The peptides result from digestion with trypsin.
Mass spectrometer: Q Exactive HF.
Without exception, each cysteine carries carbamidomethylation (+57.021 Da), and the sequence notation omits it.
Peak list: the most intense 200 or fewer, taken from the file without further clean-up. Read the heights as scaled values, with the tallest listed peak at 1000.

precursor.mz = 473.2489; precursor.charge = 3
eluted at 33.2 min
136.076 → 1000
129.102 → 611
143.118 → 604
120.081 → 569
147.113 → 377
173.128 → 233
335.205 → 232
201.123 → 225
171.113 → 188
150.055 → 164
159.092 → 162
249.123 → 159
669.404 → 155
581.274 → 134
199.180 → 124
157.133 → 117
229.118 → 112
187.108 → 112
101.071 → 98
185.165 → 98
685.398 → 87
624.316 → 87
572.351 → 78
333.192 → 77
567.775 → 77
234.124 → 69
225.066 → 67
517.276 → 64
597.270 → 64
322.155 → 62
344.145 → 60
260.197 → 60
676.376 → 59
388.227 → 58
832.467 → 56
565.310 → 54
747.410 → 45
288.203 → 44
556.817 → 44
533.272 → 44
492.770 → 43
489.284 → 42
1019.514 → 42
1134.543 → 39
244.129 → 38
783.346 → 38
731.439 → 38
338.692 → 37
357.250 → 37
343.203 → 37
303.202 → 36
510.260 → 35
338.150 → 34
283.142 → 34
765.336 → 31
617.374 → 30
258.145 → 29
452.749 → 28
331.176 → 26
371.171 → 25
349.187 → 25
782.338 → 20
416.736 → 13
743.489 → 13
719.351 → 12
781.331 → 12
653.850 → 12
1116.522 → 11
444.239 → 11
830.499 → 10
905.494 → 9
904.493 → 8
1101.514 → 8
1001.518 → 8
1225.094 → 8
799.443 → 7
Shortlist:
  AVLDDATDKWGVK (confidence 0.99)
Modified residues: none
Termini: one end was not made by the enzyme
Order taken from the database: A1-V2, A6-D8, G11-V12
Peak labels: 129.102 y_1-H2O, 143.118 a_2, 147.113 y_1, 159.092 W immonium, 171.113 b_2, 303.202 y_3, 344.145 internal LDD, 444.239 y_8-NH3^2, 452.749 y_8^2, 489.284 y_4, 510.260 y_9^2, 567.775 y_10^2, 617.374 y_5, 624.316 y_11^2, 783.346 b_8-H2O, 904.493 y_8, 905.494 y_8 iso1, 1019.514 y_9, 1116.522 y_10-H2O, 1134.543 y_10